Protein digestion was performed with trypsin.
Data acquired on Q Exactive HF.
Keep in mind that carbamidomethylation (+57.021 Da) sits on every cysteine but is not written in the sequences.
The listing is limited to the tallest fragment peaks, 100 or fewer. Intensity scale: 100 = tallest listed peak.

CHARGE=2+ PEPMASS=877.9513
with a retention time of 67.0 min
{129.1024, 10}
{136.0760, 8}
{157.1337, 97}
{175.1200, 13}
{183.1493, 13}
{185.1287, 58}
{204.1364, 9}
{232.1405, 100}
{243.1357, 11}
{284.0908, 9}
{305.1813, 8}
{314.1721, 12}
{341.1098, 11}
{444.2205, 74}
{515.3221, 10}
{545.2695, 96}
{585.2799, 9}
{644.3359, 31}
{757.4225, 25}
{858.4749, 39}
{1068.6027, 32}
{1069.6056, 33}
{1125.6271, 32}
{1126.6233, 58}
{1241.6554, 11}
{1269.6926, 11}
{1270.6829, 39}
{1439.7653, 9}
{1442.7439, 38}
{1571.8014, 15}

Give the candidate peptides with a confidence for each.
AIEGDGSGPITLVTPDGR
Certainty: 99%
Competing matches: nothing close

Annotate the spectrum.
157.1337  a2
175.1200  y1
185.1287  b2
232.1405  y2
243.1357  int IE
314.1721  b3
444.2205  y4
545.2695  y5
644.3359  y6
757.4225  y7
858.4749  y8
1068.6027  y10
1069.6056  y10 isotope
1125.6271  y11
1269.6926  y13

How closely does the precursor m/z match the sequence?
The theoretical m/z is 877.9496, which gives an error of +1.9 ppm.

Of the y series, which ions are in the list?
y1, y2, y4, y5, y6, y7, y8, y10, y11 and y13.